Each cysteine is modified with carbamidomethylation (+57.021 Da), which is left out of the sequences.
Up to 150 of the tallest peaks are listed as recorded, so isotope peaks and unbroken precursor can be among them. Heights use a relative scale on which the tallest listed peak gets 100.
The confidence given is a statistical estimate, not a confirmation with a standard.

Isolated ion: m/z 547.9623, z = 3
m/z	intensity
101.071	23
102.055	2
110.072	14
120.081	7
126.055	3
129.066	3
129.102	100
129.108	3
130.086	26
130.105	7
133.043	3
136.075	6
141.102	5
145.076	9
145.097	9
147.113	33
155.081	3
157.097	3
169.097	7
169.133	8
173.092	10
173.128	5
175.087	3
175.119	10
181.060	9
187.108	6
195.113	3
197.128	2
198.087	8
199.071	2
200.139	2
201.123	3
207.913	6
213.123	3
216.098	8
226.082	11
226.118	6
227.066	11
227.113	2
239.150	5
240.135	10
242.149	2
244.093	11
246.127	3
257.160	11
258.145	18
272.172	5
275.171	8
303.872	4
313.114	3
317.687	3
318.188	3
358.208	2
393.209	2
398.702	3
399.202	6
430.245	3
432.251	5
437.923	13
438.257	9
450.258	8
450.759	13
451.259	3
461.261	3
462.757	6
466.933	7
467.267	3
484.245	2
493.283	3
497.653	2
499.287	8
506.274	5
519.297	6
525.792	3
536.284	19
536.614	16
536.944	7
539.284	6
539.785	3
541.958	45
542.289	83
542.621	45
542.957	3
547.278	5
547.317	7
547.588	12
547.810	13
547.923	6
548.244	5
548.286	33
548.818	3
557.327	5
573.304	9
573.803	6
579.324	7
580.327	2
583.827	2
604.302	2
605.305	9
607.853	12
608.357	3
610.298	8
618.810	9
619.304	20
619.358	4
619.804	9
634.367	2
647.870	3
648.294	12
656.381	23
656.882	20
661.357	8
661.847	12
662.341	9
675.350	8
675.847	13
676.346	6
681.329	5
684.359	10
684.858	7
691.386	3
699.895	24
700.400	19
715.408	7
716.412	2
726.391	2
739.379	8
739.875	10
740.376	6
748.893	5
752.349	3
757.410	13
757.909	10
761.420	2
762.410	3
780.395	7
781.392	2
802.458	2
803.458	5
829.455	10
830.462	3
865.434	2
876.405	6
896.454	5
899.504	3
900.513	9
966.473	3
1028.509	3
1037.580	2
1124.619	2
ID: QDSPTKRPALCIQK (0.99)
Modifications: only the fixed ones
Calculated monoisotopic mass: 1640.8668 Da
Mass error: -1.1 ppm
Matched intensity: 58%
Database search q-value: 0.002
Explained peaks:
ion	m/z
a1	101.071
y1-18	129.102
y1-17	130.086
y1-18 iso1	130.105
Imm-C(cam)	133.043
int PA-28	141.102
y1	147.113
int PA	169.097
a2	216.098
b2-18	226.082
b2-17	227.066
int IQ	242.149
b2	244.093
y2-18	257.160
y2-17	258.145
y2	275.171
b3-18	313.114
b7-17^2+	398.702
y11^3+	437.923
y11^3+ iso1	438.257
y12^3+	466.933
y12^3+ iso1	467.267
y8^2+	493.283
b10-17^2+	539.284
b10-17^2+ iso1	539.785
p-18^3+	541.958
p-17^3+	542.289
p-17^3+ iso1	542.621
p-17^3+ iso2	542.957
y9^2+	557.327
y10^2+	607.853
y10^2+ iso1	608.357
b11-18^2+	618.810
b11-17^2+	619.304
b11-17^2+ iso1	619.804
y11-17^2+	647.870
y11^2+	656.381
y11^2+ iso1	656.882
b12-18^2+	675.350
b12-17^2+	675.847
b12-17^2+ iso1	676.346
b12^2+	684.359
b12^2+ iso1	684.858
y12-17^2+	691.386
y12^2+	699.895
y12^2+ iso1	700.400
b13-18^2+	739.379
b13-17^2+	739.875
b13-17^2+ iso1	740.376
y13-17^2+	748.893
y13^2+	757.410
y13^2+ iso1	757.909
y7	829.455
y7 iso1	830.462

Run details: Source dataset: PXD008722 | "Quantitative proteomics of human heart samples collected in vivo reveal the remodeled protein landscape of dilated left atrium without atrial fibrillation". Derived from Homo sapiens. Cleaved with trypsin. MS instrument: Q Exactive | fragmentation: HCD.